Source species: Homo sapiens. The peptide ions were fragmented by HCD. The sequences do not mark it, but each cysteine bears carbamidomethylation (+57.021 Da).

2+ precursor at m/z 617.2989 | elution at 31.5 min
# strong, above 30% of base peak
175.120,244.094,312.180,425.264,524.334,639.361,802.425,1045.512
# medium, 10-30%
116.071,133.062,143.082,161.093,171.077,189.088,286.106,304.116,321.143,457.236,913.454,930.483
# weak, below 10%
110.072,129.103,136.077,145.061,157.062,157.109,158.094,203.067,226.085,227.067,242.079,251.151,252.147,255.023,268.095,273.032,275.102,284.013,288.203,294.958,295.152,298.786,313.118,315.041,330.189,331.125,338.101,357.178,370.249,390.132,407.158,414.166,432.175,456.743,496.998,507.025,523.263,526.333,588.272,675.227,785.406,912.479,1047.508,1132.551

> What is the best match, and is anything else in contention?
TSDQYDVLHR
Match probability: 99%

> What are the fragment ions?
ion	m/z
y5	639.361
y4	524.334
y1	175.120
y6	802.425
y3	425.264
y2	312.180
y8	1045.512
internal-DQ	244.094
y7	930.483
b2	189.088
a2	161.093
y7-NH3++	457.236
y7-NH3	913.454
b3-H2O	286.106
b3	304.116
b2-H2O	171.077
y2-NH3	295.152
b4	432.175
immonium H	110.072
y8++	523.263
y1-NH3	158.094
internal-SDQ	331.125
y7-H2O	912.479
immonium Y	136.077
internal-LH	251.151
y9	1132.551
y7-H2O++	456.743
b4-H2O	414.166
y1-H2O	157.109
internal-DQY	407.158
internal-SDQ-H2O	313.118
internal-SD	203.067

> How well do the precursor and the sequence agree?
The error is +3.8 ppm, given a calculated m/z of 617.2966.

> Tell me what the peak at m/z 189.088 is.
Identity of m/z 189.088: b2 - the first 2 residues (TS), charge 1+.